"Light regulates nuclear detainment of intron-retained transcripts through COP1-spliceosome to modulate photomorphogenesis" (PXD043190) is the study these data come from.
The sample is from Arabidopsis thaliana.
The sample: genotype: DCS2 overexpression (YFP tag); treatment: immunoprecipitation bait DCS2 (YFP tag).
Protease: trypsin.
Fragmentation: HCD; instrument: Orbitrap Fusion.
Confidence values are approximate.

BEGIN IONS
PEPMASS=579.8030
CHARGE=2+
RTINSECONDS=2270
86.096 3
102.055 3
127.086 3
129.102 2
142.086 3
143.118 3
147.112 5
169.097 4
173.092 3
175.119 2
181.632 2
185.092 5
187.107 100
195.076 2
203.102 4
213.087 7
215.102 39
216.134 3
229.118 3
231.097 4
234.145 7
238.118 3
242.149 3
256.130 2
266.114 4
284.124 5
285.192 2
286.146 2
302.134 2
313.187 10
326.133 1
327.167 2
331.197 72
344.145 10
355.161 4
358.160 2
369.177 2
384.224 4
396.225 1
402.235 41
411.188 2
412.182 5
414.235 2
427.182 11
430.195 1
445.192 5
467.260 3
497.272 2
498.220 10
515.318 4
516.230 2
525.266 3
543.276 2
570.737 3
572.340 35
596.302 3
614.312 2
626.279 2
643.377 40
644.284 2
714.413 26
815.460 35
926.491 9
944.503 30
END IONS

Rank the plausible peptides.
DVETAAGIAPSK (99%)

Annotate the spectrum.
immonium L/I at 86.096; immonium E at 102.055; y1-18 at 129.102; y1 at 147.112; int(AP) at 169.097; int(TA) at 173.092; int(PS) at 185.092; a2 at 187.107; int(ET-28) at 203.102; int(ET-18) at 213.087; b2 at 215.102; y2-18 at 216.134; int(VE) at 229.118; int(ET) at 231.097; y2 at 234.145; int(APS-18) at 238.118; int(AGI) at 242.149; int(APS) at 256.130; int(ETA-18) at 284.124; int(ETA) at 302.134; y3-18 at 313.187; b3-18 at 326.133; y3 at 331.197; b3 at 344.145; y4-18 at 384.224; y4 at 402.235; b4-18 at 427.182; b4 at 445.192; b5-18 at 498.220; y5 at 515.318; b5 at 516.230; y6 at 572.340; b7-18 at 626.279; y7 at 643.377; b7 at 644.284; y8 at 714.413; y9 at 815.460; y10-18 at 926.491; y10 at 944.503

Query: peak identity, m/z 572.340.
Identity of m/z 572.340: y6 - the last 6 residues (GIAPSK), charge 1+.